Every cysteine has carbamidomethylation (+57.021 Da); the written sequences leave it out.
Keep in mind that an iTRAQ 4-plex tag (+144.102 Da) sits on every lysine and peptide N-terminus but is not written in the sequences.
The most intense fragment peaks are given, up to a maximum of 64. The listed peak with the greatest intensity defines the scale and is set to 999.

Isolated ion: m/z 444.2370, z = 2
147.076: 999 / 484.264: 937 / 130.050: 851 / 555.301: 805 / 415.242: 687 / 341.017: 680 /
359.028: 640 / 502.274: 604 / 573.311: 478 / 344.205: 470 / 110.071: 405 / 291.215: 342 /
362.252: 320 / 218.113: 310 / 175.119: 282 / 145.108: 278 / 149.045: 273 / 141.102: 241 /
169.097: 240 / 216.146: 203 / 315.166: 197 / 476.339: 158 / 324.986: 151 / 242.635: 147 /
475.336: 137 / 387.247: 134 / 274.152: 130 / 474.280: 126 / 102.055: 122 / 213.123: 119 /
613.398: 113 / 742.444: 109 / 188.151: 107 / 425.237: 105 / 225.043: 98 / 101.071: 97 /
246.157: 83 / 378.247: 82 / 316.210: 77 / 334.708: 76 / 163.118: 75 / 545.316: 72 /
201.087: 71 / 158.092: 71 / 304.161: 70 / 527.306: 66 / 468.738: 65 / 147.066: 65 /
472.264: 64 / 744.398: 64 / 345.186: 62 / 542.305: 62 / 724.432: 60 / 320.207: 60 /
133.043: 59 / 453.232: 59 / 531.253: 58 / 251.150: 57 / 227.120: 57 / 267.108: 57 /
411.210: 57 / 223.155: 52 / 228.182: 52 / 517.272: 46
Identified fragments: 101.071 Q immonium, 130.050 y_1-NH3, 141.102 internal-AP-CO, 145.108 cleaved tag, 147.076 y_1, 169.097 internal-AP, 188.151 a_1, 201.087 y_2-NH3, 216.146 b_1, 218.113 y_2, 315.166 y_3, 316.210 a_2, 344.205 b_2, 387.247 a_3, 415.242 b_3, 474.280 a_4, 484.264 b_4-H2O, 502.274 b_4, 545.316 a_5, 555.301 b_5-H2O, 573.311 b_5
Shortlist:
1) AQASAPAQ (firm)
Modifications: only the fixed ones | Precursor mass error: -4.0 ppm | Backbone bonds with an ion: 7 of 7 | Protein's organism: Mus musculus

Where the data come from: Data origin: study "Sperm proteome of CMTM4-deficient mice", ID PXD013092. Species of origin: Mus musculus. Sample conditions: material: sperm; itraq mix: Cmtm4 knockout and wild type. The peptides result from digestion with trypsin. Instrument used: Q Exactive.